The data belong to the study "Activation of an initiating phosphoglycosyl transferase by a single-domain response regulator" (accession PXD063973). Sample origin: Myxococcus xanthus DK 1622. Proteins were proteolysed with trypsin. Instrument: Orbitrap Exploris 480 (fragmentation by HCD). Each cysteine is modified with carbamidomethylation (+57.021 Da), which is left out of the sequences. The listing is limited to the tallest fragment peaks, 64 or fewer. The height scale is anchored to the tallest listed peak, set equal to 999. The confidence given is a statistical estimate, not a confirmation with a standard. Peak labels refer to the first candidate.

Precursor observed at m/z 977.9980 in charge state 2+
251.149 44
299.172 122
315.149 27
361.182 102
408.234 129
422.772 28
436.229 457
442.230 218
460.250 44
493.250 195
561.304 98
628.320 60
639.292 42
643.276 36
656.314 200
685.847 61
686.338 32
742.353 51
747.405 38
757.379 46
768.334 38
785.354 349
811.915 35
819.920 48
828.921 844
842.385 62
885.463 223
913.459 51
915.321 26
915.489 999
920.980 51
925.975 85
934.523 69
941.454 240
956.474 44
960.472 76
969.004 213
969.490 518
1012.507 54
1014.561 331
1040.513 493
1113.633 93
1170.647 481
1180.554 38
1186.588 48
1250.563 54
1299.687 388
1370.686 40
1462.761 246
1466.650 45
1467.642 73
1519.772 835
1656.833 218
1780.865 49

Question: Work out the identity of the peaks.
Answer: 361.182 (y3); 460.250 (y4); 561.304 (y5); 747.405 (y7); 915.489 (y9); 1014.561 (y10); 1113.633 (y11); 1170.647 (y12); 1299.687 (y13); 1462.761 (y14); 1519.772 (y15); 1656.833 (y16); 828.921 (y16^2); 885.463 (y17^2); 920.980 (y18^2); 299.172 (b3); 436.229 (b4); 493.250 (b5); 656.314 (b6); 785.354 (b7); 842.385 (b8); 941.454 (b9); 1040.513 (b10); 1780.865 (b18); 819.920 (y16-18^2); 639.292 (b6-17); 768.334 (b7-17); 408.234 (a4); 628.320 (a6); 969.004 (prec-18^2); 969.490 (prec-17^2); 251.149 (int. LH)

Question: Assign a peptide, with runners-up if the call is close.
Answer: NALHGYEGVVPASVTVGER [99%]

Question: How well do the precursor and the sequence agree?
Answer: Error -4.8 ppm vs. calculated m/z 978.0027.

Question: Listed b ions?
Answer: b3, b4, b5, b6, b7, b8, b9, b10 and b18.

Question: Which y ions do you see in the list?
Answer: y3, y4, y5, y7, y9, y10, y11, y12, y13, y14, y15, y16, y17 and y18.